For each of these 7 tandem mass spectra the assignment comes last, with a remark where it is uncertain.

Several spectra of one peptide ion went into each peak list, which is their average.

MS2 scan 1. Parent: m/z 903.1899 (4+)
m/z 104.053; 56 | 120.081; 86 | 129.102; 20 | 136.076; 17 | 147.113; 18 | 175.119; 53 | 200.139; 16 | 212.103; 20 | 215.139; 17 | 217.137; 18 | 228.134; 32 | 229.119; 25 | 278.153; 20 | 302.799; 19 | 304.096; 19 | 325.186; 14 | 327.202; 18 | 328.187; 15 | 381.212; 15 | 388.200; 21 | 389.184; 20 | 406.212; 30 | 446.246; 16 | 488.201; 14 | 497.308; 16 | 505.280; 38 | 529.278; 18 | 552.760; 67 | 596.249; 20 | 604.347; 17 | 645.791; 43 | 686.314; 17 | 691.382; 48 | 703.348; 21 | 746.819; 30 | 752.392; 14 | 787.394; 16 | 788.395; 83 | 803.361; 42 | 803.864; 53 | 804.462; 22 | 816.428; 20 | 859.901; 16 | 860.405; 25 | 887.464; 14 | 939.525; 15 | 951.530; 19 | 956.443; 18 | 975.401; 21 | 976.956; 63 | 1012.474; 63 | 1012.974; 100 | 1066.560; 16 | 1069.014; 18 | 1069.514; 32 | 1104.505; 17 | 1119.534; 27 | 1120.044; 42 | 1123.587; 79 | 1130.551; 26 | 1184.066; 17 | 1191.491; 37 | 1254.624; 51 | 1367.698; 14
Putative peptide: FGEANAILAGDALQ(+0.98)TLAFSILSDADMPEVSDRDR - 60% / FGEAN(+0.98)AILAGDALQTLAFSILSDADMPEVSDRDR - 30%
Labelled peaks for the leading candidate: y1 175.12, y3 446.25, y9 1104.51, y9^2+ 552.76, y11^2+ 645.79, y13^2+ 746.82, y14^2+ 803.36, y15^2+ 859.90, y17^2+ 976.96, y18^2+ 1012.47, y19^2+ 1069.01, y20^2+ 1119.53, y21^2+ 1184.07, b7 703.35, b8 816.43, b9 887.46, b12 1130.55, y8-NH3 956.44, b7-NH3 686.31, imm. M 104.05, imm. F 120.08, y14^2+ isotope 803.86, y15^2+ isotope 860.41, y18^2+ isotope 1012.97, y19^2+ isotope 1069.51, y20^2+ isotope 1120.04

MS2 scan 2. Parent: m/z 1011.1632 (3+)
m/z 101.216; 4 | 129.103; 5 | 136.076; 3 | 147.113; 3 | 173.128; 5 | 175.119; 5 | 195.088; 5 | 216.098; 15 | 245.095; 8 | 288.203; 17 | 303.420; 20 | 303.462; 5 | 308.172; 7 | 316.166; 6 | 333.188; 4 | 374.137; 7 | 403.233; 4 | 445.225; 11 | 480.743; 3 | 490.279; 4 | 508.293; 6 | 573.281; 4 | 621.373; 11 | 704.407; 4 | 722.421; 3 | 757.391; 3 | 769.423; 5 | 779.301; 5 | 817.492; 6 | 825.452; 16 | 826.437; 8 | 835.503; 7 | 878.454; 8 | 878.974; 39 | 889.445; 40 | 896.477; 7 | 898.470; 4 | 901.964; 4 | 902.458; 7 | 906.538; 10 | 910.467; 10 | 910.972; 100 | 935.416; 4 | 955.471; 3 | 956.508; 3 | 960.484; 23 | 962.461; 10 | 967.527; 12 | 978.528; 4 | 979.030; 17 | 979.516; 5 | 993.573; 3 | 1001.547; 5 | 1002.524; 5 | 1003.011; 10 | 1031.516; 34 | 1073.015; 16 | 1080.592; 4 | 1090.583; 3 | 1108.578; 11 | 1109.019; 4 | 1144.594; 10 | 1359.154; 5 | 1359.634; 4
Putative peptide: GHISLITLASDPEM(+15.99)YN(+0.98)QLAAPM(+15.99)LEDLR - 99%
Theoretical neutral mass: 3030.4678 Da; Cleavages seen: 15 of 26
Labelled peaks: y1 175.12, y2 288.20, y3 403.23, y7 889.45, y7^2+ 445.23, y8 960.48, y8^2+ 480.74, y9 1031.52, y10 1144.59, b2 195.09, b3 308.17, b5 508.29, b6 621.37, b7 722.42, b8 835.50, b9 906.54, b10 993.57, y7-CH4SO 825.45, y8-CH4SO 896.48, y9-CH4SO 967.53, y10-CH4SO 1080.59, b5-H2O 490.28, b7-H2O 704.41, b8-H2O 817.49, b11-H2O 1090.58, int(PEM(+15.99)) 374.14, imm. Y 136.08

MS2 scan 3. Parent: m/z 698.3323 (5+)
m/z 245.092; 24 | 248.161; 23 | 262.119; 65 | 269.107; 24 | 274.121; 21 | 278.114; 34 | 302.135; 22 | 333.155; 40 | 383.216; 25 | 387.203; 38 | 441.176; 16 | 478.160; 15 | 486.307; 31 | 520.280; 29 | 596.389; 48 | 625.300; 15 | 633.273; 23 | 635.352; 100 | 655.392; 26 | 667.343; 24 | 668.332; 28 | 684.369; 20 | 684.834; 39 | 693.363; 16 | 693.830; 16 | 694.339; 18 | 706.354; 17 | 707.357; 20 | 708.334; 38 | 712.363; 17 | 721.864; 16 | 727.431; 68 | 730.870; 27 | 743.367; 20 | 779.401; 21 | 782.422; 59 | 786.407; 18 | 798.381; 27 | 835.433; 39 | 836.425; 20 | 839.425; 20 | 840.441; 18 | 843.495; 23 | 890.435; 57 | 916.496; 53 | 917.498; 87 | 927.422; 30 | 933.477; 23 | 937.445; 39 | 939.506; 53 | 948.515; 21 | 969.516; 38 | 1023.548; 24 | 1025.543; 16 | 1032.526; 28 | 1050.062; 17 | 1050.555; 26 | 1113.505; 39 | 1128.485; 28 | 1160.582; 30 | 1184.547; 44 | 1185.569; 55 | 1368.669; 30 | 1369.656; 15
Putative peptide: FNAVLC(+57.02)NPPFHQQHALTDNVAWEMFHHAR - 90%
Theoretical neutral mass: 3486.6251 Da; Cleavages seen: 10 of 28
Labelled peaks: y3 383.22, y4 520.28, y5 667.34, y6 798.38, y7 927.42, y8 1113.51, y9 1184.55, y22^3+ 890.44, b2 262.12, b3 333.16, b2-NH3 245.09, y9 isotope 1185.57

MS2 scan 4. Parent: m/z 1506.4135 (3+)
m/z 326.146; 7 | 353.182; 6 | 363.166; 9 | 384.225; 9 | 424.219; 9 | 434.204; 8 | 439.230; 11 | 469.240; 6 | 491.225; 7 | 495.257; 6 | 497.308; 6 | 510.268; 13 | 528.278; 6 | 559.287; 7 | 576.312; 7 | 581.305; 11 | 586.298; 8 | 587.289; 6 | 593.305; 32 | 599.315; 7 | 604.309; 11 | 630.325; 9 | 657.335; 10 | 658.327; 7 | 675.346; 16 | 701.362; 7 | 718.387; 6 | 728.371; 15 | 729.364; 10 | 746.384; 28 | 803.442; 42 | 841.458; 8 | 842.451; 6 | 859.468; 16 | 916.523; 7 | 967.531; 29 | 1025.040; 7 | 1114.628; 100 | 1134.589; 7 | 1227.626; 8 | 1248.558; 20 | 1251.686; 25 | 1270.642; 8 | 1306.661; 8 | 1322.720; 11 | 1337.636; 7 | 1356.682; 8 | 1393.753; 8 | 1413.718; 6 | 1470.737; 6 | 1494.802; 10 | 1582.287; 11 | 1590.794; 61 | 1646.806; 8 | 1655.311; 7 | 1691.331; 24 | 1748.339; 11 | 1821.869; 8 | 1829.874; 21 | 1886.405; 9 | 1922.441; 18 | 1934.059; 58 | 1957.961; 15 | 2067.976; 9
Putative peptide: FSQAGLAAIYDAEPGSNLTASGEAFDPTQLTAAHPTLPIPSYAR - 99%
Theoretical neutral mass: 4516.2187 Da; Cleavages seen: 22 of 43
Labelled peaks: y5 593.31, y7 803.44, y8 916.52, y10 1114.63, y11 1251.69, y12 1322.72, y13 1393.75, y14 1494.80, y18 1934.06, y18^2+ 967.53, y19^2+ 1025.04, y24^2+ 1270.64, y26^2+ 1356.68, y31^2+ 1590.79, y32^2+ 1655.31, y34^2+ 1748.34, y35^2+ 1829.87, b3 363.17, b4 434.20, b5 491.23, b6 604.31, b7 675.35, b8 746.38, b9 859.47, b13 1337.64, y31-NH3^2+ 1582.29, y32-NH3^2+ 1646.81, b6-H2O 586.30, b6-NH3 587.29, b7-H2O 657.34, b7-NH3 658.33, b8-H2O 728.37, b8-NH3 729.36, b9-H2O 841.46, a6 576.31, a8 718.39, int(PGSNL) 469.24, b9-H2O isotope 842.45

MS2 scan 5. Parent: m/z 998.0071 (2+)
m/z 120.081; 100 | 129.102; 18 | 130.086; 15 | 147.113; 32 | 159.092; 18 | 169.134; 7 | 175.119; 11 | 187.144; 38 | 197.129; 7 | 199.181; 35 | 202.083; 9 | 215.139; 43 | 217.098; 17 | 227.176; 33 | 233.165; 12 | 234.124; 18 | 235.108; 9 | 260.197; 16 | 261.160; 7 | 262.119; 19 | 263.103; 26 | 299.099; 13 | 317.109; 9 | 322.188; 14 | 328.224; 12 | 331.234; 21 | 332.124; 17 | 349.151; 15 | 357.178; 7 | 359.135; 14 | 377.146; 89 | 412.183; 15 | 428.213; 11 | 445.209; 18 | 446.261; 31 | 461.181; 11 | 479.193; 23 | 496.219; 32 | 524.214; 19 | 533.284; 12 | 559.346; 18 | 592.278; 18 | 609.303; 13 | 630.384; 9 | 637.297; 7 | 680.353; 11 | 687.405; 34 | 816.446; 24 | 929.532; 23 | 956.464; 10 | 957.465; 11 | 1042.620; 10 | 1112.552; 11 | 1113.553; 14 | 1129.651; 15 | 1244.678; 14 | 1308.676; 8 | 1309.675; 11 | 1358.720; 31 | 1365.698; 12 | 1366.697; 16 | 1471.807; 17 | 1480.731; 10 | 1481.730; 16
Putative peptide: FN(+0.98)NFINDSLLEGAIDALK - 60% / FNN(+0.98)FINDSLLEGAIDALK - 40%
Labelled peaks for the leading candidate: y1 147.11, y2 260.20, y3 331.23, y4 446.26, y5 559.35, y6 630.38, y7 687.41, y8 816.45, y9 929.53, y10 1042.62, y11 1129.65, y12 1244.68, y13 1358.72, y14 1471.81, b2 263.10, b3 377.15, b4 524.21, b5 637.30, y1-H2O 129.10, y1-NH3 130.09, b3-H2O 359.14, a2 235.11, a3 349.15, a4 496.22, a5 609.30, int(LL-CO) 199.18, int(LL) 227.18, int(FI-CO) 233.17, int(NF-CO) 234.12, int(FI) 261.16, int(NF) 262.12, int(NDS-H2O) 299.10, int(NDS) 317.11, int(GAID) 357.18, imm. F 120.08

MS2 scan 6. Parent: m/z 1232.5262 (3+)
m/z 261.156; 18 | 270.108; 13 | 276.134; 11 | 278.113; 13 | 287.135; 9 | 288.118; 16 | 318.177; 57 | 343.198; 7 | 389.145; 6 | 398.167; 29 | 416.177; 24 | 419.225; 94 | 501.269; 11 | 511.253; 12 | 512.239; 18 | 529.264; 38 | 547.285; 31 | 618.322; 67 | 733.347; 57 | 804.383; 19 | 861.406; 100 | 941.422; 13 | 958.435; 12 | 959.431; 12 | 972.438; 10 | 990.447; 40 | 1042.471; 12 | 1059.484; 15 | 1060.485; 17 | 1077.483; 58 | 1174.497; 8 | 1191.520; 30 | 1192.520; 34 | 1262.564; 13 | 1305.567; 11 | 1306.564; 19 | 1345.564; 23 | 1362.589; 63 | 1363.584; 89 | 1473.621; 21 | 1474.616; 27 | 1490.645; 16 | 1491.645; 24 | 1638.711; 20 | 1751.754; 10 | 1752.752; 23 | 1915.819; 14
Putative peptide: GETQIN(+0.98)SDLTGYGQWEYNFQGN(+0.98)NSEGADAQTGNK - 50% / GETQIN(+0.98)SDLTGYGQWEYN(+0.98)FQGNNSEGADAQTGNK - 25% / GETQIN(+0.98)SDLTGYGQWEYNFQGNN(+0.98)SEGADAQTGNK - 25%
Labelled peaks for the leading candidate: y2 261.16, y3 318.18, y4 419.23, y5 547.29, y6 618.32, y7 733.35, y8 804.38, y9 861.41, y10 990.45, y11 1077.48, y12 1191.52, y13 1306.56, y14 1363.58, y15 1491.65, y16 1638.71, y17 1752.75, y18 1915.82, b3 288.12, b4 416.18, b5 529.26, b9 959.43, b10 1060.49, y10-H2O 972.44, y11-H2O 1059.48, y12-NH3 1174.50, y14-H2O 1345.56, y15-H2O 1473.62, y15-NH3 1474.62, b3-H2O 270.11, b4-H2O 398.17, b5-H2O 511.25, b5-NH3 512.24, b9-H2O 941.42, b10-H2O 1042.47, b12-H2O 1262.56, a5 501.27, int(FQ) 276.13, int(YN) 278.11, int(QTG) 287.14, int(TQI) 343.20, y12 isotope 1192.52

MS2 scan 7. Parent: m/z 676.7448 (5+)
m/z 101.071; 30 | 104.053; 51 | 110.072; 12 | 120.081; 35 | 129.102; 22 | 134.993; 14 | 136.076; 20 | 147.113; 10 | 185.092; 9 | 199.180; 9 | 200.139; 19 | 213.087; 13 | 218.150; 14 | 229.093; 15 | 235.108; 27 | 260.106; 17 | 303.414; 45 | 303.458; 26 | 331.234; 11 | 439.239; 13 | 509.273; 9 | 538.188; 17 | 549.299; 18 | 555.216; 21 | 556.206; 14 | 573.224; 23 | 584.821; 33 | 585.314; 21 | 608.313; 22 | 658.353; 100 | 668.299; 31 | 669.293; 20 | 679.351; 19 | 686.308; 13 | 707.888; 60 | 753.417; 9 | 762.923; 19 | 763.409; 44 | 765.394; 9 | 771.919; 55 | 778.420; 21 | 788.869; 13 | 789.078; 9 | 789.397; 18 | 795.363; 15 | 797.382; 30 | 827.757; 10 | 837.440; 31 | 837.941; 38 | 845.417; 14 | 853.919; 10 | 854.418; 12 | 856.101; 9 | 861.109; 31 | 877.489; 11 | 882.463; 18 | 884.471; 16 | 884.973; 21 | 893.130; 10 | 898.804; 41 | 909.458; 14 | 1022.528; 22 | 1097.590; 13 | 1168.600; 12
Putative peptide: ETNNNILTDAHIEQIMQVFASKEDVAHLAK - 99%
Theoretical neutral mass: 3378.6878 Da; Cleavages seen: 18 of 29
Labelled peaks: y1 147.11, y2 218.15, y3 331.23, y7 753.42, y8 882.46, y10 1097.59, y10^2+ 549.30, y11^2+ 584.82, y12^2+ 658.35, y12^3+ 439.24, y13^2+ 707.89, y14^2+ 771.92, y15^2+ 837.44, y18^2+ 1022.53, y20^3+ 765.39, y21^3+ 789.08, y23^3+ 861.11, y24^3+ 898.80, b5 573.22, b6 686.31, b14^2+ 797.38, b15^2+ 853.92, y1-H2O 129.10, y2-H2O 200.14, y14-H2O^2+ 762.92, y14-NH3^2+ 763.41, y16-H2O^2+ 884.97, b2-H2O 213.09, b5-H2O 555.22, b5-NH3 556.21, b6-H2O 668.30, b6-NH3 669.29, b14-NH3^2+ 788.87, b15-NH3^2+ 845.42, int(NN) 229.09, int(MQ) 260.11, imm. Q 101.07, imm. M 104.05, imm. H 110.07, imm. F 120.08, y11^2+ isotope 585.31, y15^2+ isotope 837.94, b15^2+ isotope 854.42

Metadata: The sample was obtained from Escherichia coli. Method used for fragmentation: HCD.